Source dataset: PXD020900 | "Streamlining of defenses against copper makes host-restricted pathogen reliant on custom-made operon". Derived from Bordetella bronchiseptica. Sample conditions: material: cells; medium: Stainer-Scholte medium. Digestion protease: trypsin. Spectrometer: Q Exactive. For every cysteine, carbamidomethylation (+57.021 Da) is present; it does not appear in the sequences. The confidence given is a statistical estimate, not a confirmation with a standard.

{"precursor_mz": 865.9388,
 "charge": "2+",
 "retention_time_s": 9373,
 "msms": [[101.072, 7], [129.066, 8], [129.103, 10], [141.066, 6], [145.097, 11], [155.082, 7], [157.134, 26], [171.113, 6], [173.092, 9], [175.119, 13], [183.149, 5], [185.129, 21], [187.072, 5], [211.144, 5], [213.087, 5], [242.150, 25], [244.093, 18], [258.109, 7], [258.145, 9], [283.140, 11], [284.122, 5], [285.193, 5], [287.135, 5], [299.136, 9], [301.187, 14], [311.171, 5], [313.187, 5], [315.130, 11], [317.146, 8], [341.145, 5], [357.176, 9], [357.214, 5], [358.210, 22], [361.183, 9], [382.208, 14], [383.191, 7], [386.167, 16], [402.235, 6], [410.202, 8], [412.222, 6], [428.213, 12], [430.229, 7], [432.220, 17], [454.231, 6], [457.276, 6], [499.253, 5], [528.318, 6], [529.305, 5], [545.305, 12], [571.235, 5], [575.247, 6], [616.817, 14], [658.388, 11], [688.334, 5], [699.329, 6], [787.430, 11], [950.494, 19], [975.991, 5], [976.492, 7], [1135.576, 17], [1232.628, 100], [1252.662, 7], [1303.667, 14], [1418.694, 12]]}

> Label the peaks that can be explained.
y11: 1232.628
a2: 157.134
b3: 242.150
b2: 185.129
y8: 950.494
int. GAD: 244.093
y4: 432.220
y10: 1135.576
y11++: 616.817
y12: 1303.667
y1: 175.119
y5: 545.305
y13: 1418.694
b5: 428.213
y7: 787.430
y6: 658.388
int. PGQ: 283.140
int. GADA: 315.130
int. LGAD: 357.176
y3: 361.183
int. GA: 129.066
b5-H2O: 410.202
Q immonium: 101.072
int. ADA: 258.109
int. PG: 155.082
int. LG: 171.113
int. PGQYE: 575.247
int. AD: 187.072
int. DAPG: 341.145
int. DAP: 284.122
b6: 499.253
int. PGQYEI: 688.334
y2-NH3: 287.135
b4: 313.187
a4: 285.193

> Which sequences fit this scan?
ALGADAPGQYEIIAGER - 0.99
Probably co-isolated: TASGIVIPDSAAEKPDQGEVVAVGPGK [z=3] - b2 173.092, y3 301.187, b4 317.146, y4 358.210, b5 430.229, y5 457.276, y6 528.318, y13 1252.662